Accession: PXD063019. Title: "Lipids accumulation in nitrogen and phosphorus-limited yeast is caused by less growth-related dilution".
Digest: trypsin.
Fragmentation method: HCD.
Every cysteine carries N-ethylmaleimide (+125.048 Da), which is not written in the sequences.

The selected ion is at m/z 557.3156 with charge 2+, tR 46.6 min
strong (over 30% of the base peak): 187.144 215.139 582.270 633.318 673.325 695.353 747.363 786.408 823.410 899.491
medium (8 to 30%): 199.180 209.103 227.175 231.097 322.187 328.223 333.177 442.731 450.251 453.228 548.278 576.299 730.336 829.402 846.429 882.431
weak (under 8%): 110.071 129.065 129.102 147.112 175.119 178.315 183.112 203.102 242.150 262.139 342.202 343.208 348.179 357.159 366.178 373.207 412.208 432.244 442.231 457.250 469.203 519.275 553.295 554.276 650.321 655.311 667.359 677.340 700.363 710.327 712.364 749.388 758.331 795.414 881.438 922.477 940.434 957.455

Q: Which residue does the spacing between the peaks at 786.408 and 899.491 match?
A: Observed difference: 113.083. Matching residue: leucine or isoleucine (L/I). Residue mass: 113.084.

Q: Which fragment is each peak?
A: {"175.12": "y1", "187.14": "a2", "199.18": "int(II-CO)", "215.14": "b2", "227.18": "int(II)", "328.22": "b3", "342.20": "int(ILD)", "343.21": "y3", "450.25": "y8 2+", "457.25": "y4", "655.31": "y6-H2O", "673.33": "y6", "786.41": "y7", "899.49": "y8"}

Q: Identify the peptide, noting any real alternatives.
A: TIILDTNPAR - confident, 99%

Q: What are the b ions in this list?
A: b2 and b3.

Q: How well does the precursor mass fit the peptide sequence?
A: The error is -2.1 ppm relative to the theoretical m/z of 557.3168.